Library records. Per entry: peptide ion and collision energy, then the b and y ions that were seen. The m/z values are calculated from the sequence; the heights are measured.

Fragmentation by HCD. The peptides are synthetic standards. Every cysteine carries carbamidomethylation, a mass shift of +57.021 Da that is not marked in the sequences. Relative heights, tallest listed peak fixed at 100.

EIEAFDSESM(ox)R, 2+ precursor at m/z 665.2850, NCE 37
175.12 49 y1
243.13 100 b2
322.15 6 y2
372.18 43 b3
409.19 43 y3
443.21 9 b4
538.23 19 y4
625.26 89 y5
740.29 94 y6
887.36 51 y7
958.39 34 y8
1087.44 23 y9

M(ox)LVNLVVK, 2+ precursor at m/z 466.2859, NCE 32
147.11 49 y1
246.18 53 y2
261.13 26 b2
345.25 20 y3
360.20 18 b3
458.33 14 y4
474.24 4 b4
572.38 51 y5
587.32 13 b5
671.45 100 y6
686.39 3 b6
784.53 23 y7

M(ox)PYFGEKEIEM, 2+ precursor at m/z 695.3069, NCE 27
150.06 69 y1
245.10 69 b2
279.10 39 y2
392.18 7 y3
408.16 67 b3
499.72 33 b8²⁺
555.23 45 b4
556.26 40 b9²⁺
573.26 12 y9²⁺
620.78 73 b10²⁺
621.79 28 y10²⁺
649.32 19 y5
741.29 36 b6
778.37 12 y6
835.39 100 y7
869.39 13 b7
982.46 93 y8
998.43 54 b8
1111.51 76 b9
1145.52 55 y9
1240.56 30 b10
1242.57 25 y10

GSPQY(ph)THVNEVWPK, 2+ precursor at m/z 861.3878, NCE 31
147.11 11 y1
244.17 100 y2
430.24 32 y3
529.31 7 y4
772.40 11 y6
789.36 94 y12²⁺
832.88 3 y13²⁺
851.31 3 b7
871.47 7 y7
950.38 9 b8
1008.53 14 y8
1109.57 16 y9
1193.46 10 b10
1292.53 19 b11
1352.60 8 y10
1478.61 16 b12

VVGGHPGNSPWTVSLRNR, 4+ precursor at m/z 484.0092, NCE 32
175.12 1 y1
199.14 3 b2
423.25 1 y7²⁺
495.26 4 y13³⁺
516.29 2 y8²⁺
540.95 4 y14³⁺
564.82 5 y9²⁺
578.96 17 y16³⁺
608.33 2 y10²⁺
611.99 13 y17³⁺
665.35 4 y11²⁺
693.87 11 y12²⁺
742.39 100 y13²⁺

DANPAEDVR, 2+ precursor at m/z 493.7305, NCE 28
175.12 3 y1
187.07 23 b2
274.19 27 y2
301.11 12 b3
343.68 37 y6²⁺
389.21 4 y3
398.17 1 b4
400.70 15 y7²⁺
518.26 7 y4
589.29 12 y5
686.35 100 y6
800.39 10 y7

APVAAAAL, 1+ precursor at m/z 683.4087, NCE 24
169.10 2 b2
268.17 10 b3
339.20 25 b4
345.21 2 y4
410.24 52 b5
416.25 10 y5
481.28 98 b6
552.31 100 b7
612.37 2 y7